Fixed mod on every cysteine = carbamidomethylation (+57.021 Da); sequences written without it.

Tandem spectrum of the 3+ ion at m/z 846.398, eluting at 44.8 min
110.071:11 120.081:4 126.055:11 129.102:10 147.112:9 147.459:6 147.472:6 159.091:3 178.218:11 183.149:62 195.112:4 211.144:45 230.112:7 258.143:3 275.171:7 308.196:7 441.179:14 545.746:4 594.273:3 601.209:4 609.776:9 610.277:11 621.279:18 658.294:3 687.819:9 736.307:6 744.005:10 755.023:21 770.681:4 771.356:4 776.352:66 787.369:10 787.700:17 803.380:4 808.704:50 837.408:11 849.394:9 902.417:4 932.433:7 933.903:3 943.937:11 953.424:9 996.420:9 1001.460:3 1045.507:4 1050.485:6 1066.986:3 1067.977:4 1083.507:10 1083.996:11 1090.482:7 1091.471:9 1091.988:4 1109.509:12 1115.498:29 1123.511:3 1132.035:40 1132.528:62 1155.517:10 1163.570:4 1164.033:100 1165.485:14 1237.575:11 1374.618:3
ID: LPPPMDCPAALHQLM(+15.99)LDCWQK
Confidence: confident, 99%
Molecular formula: C111H173N29O31S4 | Theoretical neutral mass: 2536.1735 Da | Explained intensity: 79% | Bonds covered: 16 of 20 | Order not fixed by the main ion series: C7-A10, C18-W19
Peak identities: {"1164.033": "y19^2+", "776.352": "y19^3+", "1132.528": "y19-64^2+ iso1", "183.149": "a2", "808.704": "y20^3+", "211.144": "b2", "1132.035": "y19-64^2+", "1115.498": "y18^2+", "621.279": "y4", "441.179": "internal PPMD", "1109.509": "y8", "610.277": "y9-18^2+", "1237.575": "y9", "110.071": "imm. H", "1083.996": "y18-64^2+ iso1", "943.937": "y15^2+", "1083.507": "y18-64^2+", "1155.517": "y19-17^2+", "129.102": "y1-18", "744.005": "y18^3+", "687.819": "y10^2+", "849.394": "y6", "996.420": "y7", "147.112": "y1", "275.171": "y2", "932.433": "y7-64", "308.196": "b3", "736.307": "y5", "1050.485": "b10", "1163.570": "b11", "1045.507": "y8-64", "195.112": "internal PP", "601.209": "internal PPMDC", "258.143": "y2-17", "159.091": "imm. W", "1123.511": "b19-17^2+", "1001.460": "y16^2+", "1066.986": "y17^2+", "1374.618": "y10"}

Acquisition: Sample conditions: run type: standard; material: synthetic tryptic peptide pool. Mass spectrometer: Orbitrap Fusion ETD. Fragmentation method: HCD. Sample: chemically synthesised peptides.